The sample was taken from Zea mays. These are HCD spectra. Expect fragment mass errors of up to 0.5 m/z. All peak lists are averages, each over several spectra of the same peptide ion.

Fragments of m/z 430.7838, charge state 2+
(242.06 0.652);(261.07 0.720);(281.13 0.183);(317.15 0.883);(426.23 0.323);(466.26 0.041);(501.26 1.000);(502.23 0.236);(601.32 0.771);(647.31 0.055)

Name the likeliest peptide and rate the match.
FIVLAGLK
Confidence: 0.98
Alternative assignments: none close

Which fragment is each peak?
317.15: y3 | 501.26: y5 | 261.07: b2 | 601.32: b6 | 242.06: y2-18 | 502.23: y5 iso1